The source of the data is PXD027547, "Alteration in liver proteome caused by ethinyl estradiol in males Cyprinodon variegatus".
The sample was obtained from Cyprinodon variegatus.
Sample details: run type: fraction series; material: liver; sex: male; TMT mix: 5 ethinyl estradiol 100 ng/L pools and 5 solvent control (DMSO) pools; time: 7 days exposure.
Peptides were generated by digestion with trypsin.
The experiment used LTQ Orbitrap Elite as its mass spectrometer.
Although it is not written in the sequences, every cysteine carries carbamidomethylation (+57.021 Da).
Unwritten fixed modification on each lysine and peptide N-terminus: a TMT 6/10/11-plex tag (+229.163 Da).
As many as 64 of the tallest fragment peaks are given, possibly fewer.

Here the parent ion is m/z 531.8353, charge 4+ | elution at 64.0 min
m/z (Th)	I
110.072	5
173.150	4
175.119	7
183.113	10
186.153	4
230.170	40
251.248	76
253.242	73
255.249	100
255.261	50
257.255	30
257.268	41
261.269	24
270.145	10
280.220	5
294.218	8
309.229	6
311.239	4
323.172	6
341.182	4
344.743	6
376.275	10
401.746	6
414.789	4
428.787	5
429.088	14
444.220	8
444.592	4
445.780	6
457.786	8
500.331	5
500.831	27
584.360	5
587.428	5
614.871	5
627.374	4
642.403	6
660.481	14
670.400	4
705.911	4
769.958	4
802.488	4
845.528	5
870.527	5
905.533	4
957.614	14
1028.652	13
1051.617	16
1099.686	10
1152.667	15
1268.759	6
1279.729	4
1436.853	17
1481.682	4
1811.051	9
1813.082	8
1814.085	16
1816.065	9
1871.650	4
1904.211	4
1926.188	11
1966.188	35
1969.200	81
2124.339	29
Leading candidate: KTPATAAEYKK
Match probability: 0.90
Could also be: -
Modifications: only the fixed ones
Monoisotopic mass: 2123.3126 Da
Matched intensity: 16%
Observed mass: 2123.312 Da
Residues whose order the peaks leave open: Y9-K10
Explained peaks:
- y1, 376.275
- y6++, 584.360
- y7, 1268.759
- y8++, 670.400
- y9, 1436.853
- b1, 587.428
- b1++, 294.218
- b2++, 344.743
- b4++, 428.787
- b5, 957.614
- b6, 1028.652
- b7, 1099.686
- b8++, 614.871
- a2, 660.481
- cleaved tag, 230.170